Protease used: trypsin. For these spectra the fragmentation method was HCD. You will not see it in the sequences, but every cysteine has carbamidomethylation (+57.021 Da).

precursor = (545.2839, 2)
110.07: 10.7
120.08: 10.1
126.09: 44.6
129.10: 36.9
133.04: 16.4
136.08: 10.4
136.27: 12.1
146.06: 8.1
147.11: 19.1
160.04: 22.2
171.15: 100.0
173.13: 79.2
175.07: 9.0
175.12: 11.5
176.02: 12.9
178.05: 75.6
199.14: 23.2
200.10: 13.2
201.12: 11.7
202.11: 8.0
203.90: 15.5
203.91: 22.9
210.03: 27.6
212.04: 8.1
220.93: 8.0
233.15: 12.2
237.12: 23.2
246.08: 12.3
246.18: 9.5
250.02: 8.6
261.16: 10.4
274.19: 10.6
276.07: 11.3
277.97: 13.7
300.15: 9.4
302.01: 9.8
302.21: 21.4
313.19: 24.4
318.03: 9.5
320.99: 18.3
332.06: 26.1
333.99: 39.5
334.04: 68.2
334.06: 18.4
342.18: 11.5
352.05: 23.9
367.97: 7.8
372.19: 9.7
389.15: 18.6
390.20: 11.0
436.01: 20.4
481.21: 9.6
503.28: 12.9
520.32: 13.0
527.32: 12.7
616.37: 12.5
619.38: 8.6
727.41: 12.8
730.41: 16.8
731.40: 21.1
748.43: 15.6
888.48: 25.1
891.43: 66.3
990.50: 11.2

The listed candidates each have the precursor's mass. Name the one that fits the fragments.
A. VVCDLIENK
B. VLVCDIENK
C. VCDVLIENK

Answer: A (VVCDLIENK). Ion matches (b and y): 9 for A, 5 for B and 6 for C.

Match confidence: firm
Identified fragments:
- y1-H2O, 129.10
- imm. C(cam), 133.04
- y1, 147.11
- a2, 171.15
- b2, 199.14
- y2, 261.16
- y3-H2O, 372.19
- internal CDL, 389.15
- y3, 390.20
- y4, 503.28
- y5, 616.37
- y6, 731.40
- y7, 891.43
- y8, 990.50